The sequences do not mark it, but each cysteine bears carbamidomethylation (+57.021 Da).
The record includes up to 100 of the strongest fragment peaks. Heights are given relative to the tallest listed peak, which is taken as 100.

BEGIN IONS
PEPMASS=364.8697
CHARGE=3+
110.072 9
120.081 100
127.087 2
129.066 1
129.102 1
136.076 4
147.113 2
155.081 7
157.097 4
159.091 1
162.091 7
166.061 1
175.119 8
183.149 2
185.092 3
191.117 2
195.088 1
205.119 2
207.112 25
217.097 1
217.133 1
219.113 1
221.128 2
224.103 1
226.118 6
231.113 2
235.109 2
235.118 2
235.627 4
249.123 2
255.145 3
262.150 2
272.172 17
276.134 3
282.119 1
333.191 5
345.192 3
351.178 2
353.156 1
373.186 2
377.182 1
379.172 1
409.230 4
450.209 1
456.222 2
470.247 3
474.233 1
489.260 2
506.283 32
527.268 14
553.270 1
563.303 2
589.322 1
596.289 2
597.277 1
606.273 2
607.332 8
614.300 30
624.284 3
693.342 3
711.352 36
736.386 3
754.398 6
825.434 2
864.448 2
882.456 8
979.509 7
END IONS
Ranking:
#1 LPGAFTPHPR (prob. 99%)
Modifications: none
Formula: C51H77N15O12
Calculated mass: 1091.5876 Da
Mass error: -0.3 ppm
Bond coverage: 9 of 9
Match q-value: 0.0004
Order not fixed by the main ion series: none
Fragment matches:
175.119	y1
272.172	y2
409.230	y3
205.119	y3 2+
506.283	y4
607.332	y5
754.398	y6
825.434	y7
882.456	y8
979.509	y9
255.145	y2-NH3
489.260	y4-NH3
589.322	y5-H2O
736.386	y6-H2O
864.448	y8-H2O
183.149	a2
127.087	internal PG-CO
129.066	internal GA
155.081	internal PG
191.117	internal AF-CO
219.113	internal AF
221.128	internal FT-CO
226.118	internal PGA
231.113	internal FT-H2O
235.118	internal PH
249.123	internal FT
276.134	internal GAF
373.186	internal PGAF
377.182	internal GAFT
474.233	internal PGAFT
110.072	imm. H
120.081	imm. F

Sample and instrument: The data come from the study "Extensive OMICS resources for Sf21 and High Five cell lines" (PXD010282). Species in the dataset: Spodoptera frugiperda and Trichoplusia ni. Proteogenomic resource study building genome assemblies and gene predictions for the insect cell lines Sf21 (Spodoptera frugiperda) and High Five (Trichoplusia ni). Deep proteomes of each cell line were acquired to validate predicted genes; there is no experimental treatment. Digestion enzyme: trypsin. The software merged each recognised isotope cluster into one peak at charge 1.